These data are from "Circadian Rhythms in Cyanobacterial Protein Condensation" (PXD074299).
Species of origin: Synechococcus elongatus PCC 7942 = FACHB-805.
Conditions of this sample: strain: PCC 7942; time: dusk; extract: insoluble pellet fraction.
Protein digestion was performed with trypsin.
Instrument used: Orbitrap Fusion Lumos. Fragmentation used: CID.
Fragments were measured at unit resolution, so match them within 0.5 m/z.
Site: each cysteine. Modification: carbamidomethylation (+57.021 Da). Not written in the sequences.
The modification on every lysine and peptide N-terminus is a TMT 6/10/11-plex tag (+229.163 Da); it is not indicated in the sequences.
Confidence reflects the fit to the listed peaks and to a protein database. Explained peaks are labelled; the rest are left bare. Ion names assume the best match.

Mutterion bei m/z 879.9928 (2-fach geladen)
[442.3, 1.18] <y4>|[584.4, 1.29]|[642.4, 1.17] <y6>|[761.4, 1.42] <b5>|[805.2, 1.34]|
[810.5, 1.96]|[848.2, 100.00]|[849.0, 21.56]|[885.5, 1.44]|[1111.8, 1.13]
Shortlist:
1. AAM(ox)ELLGWSIGLPR (0.90)
Calculated monoisotopic mass: 1757.9701 Da
Error: +0.5 ppm
Matched intensity: 3%
Bond coverage: 3 of 13
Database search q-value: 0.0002
From protein: 4-hydroxy-tetrahydrodipicolinate synthase (dapA, Q31M42)
Residues: 260-273
Precursor neutral mass: 1757.971 Da